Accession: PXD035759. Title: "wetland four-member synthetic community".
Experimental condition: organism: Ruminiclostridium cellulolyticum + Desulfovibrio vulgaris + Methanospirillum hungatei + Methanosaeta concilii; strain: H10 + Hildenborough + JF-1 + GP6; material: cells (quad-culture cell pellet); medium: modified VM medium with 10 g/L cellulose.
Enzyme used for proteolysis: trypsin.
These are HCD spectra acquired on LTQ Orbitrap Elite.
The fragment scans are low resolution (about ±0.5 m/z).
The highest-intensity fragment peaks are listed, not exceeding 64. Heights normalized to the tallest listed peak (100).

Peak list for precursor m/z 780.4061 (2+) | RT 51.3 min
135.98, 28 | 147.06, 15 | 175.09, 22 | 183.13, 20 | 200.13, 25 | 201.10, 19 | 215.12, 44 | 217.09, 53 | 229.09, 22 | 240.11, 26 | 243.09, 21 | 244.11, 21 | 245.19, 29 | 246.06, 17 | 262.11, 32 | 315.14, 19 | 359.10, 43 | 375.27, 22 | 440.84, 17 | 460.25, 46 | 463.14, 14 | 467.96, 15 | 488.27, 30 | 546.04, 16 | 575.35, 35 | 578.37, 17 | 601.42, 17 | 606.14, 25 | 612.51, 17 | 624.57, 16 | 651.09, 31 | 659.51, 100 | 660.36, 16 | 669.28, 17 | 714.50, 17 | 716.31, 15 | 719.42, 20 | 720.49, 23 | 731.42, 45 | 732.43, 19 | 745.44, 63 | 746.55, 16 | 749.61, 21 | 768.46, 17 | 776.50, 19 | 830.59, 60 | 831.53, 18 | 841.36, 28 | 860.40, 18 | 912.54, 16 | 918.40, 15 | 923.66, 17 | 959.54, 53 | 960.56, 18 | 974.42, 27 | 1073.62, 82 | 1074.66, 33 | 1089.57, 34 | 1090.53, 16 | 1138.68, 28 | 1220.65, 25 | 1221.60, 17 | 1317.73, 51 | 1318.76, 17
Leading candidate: ELPFNEVENLISR
Reliability: 99%
Calculated mass: 1558.7991 Da
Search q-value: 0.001
From protein: AMP-dependent synthetase and ligase (Ccel_1369, B8I1C5)
Residues: 100-112
Taxon: Ruminiclostridium cellulolyticum
Observed mass: 1558.798 Da
Residues whose order the peaks leave open: E1-L2, E8-N9
Peaks accounted for: y1+ at 175.09; a2+ at 215.12; b2+ at 243.09; y2-NH3+ at 245.19; y2+ at 262.11; y3+ at 375.27; y4+ at 488.27; b5+ at 601.42; y11++ at 659.51; y6+ at 731.42; y6+ M+1 at 732.43; y7+ at 830.59; y7+ M+1 at 831.53; y8+ at 959.54; y8+ M+1 at 960.56; y9+ at 1073.62; y9+ M+1 at 1074.66; y10+ at 1220.65; y10+ M+1 at 1221.60; y11+ at 1317.73; y11+ M+1 at 1318.76